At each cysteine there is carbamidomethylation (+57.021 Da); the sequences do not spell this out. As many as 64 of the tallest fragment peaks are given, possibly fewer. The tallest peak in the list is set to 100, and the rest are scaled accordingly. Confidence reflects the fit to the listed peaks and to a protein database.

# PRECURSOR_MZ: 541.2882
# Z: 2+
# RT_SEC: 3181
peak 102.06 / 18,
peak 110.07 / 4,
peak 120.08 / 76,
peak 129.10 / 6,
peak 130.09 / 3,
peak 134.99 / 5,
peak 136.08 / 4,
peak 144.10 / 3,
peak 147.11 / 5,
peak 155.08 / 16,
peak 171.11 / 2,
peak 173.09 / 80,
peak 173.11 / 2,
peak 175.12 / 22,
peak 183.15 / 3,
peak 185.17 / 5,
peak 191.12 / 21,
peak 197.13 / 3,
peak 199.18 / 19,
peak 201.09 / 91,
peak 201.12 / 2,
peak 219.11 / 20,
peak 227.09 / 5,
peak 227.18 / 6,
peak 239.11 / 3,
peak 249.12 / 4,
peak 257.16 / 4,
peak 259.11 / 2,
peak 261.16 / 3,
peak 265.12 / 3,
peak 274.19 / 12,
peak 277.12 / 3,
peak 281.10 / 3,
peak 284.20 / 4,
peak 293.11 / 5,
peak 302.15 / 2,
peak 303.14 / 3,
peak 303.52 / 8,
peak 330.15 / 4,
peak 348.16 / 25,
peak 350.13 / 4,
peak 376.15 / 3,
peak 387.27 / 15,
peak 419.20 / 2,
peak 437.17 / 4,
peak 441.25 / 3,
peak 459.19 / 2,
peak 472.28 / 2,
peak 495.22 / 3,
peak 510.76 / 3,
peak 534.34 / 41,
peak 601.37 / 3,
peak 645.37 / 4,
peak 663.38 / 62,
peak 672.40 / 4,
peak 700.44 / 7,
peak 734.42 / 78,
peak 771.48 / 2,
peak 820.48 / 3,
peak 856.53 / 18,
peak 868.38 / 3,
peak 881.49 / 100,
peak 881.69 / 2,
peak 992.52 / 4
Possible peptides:
1. AEFAEFIVR, 99%
Modifications: none | Molecular formula: C51H76N12O14 | Calculated mass: 1080.5604 Da | Backbone bonds with an ion: 7 of 8 | From protein: Ig-like domain-containing protein (KB449_35610, A0ABT6TTX6) | Protein positions: 1306-1314 | Residues the ladder does not order: A1-E2
Marked peaks:
| m/z | ion |
|---|---|
| 102.06 | imm(E) |
| 120.08 | imm(F) |
| 173.09 | a2 |
| 175.12 | y1 |
| 191.12 | internal FA-CO |
| 201.09 | b2 |
| 219.11 | internal FA |
| 249.12 | internal EF-CO |
| 257.16 | y2-NH3 |
| 259.11 | internal EF-H2O |
| 274.19 | y2 |
| 277.12 | internal EF |
| 330.15 | b3-H2O |
| 348.16 | b3 |
| 387.27 | y3 |
| 441.25 | y7++ |
| 495.22 | internal FAEF |
| 534.34 | y4 |
| 645.37 | y5-H2O |
| 663.38 | y5 |
| 734.42 | y6 |
| 881.49 | y7 |
| 992.52 | y8-H2O |

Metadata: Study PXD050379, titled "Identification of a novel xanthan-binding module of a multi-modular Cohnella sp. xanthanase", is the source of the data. The sample derives from Cohnella sp. Experimental condition: strain: 56 VKM B-36720; genome: JAZDQE000000000; material: culture supernatant (secretome); extract: in-gel tryptic digest. The sample was digested using trypsin. Spectra were acquired by HCD fragmentation; the instrument was Q Exactive HF.